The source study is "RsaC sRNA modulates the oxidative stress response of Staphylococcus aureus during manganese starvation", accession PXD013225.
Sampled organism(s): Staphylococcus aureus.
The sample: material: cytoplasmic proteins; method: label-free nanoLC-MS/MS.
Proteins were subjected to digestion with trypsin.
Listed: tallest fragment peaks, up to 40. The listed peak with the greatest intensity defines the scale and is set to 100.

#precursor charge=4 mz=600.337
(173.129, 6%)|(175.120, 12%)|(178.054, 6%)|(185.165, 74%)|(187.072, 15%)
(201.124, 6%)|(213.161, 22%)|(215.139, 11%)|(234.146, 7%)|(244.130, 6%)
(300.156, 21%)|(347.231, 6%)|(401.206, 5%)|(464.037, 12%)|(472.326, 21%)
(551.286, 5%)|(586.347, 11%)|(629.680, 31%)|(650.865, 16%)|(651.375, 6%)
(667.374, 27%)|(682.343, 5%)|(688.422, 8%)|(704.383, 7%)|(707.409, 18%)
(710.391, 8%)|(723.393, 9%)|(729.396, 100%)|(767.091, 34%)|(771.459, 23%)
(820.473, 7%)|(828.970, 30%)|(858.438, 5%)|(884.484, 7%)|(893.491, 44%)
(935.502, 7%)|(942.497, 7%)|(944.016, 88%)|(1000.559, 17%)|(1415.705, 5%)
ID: VLGEITEDKLEIVRESDAILR (prob. 99%)
Formula: C104H180N28O36
Backbone bonds with an ion: 14 of 20
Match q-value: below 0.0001
Source protein: GMP synthase [glutamine-hydrolyzing] (guaA, P64296)
Measured neutral mass: 2397.319 Da
Order taken from the database: I12-D17, A18-I19
Peak identities:
(173.129, 6%) [none]|(175.120, 12%) [y1]|(178.054, 6%) [none]|(185.165, 74%) [a2]|(187.072, 15%) [int GE]
(201.124, 6%) [none]|(213.161, 22%) [b2]|(215.139, 11%) [int IT]|(234.146, 7%) [none]|(244.130, 6%) [int DK]
(300.156, 21%) [int LGE]|(347.231, 6%) [none]|(401.206, 5%) [int GEIT]|(464.037, 12%) [none]|(472.326, 21%) [y4]
(551.286, 5%) [none]|(586.347, 11%) [y10++]|(629.680, 31%) [y16+++]|(650.865, 16%) [y11++]|(651.375, 6%) [none]
(667.374, 27%) [y17+++]|(682.343, 5%) [none]|(688.422, 8%) [none]|(704.383, 7%) [b19+++]|(707.409, 18%) [y12++]
(710.391, 8%) [y18+++]|(723.393, 9%) [none]|(729.396, 100%) [y19+++]|(767.091, 34%) [y20+++]|(771.459, 23%) [y13++]
(820.473, 7%) [none]|(828.970, 30%) [y14++]|(858.438, 5%) [none]|(884.484, 7%) [y15-H2O++]|(893.491, 44%) [y15++]
(935.502, 7%) [y16-NH3++]|(942.497, 7%) [y8-NH3]|(944.016, 88%) [y16++]|(1000.559, 17%) [y17++]|(1415.705, 5%) [none]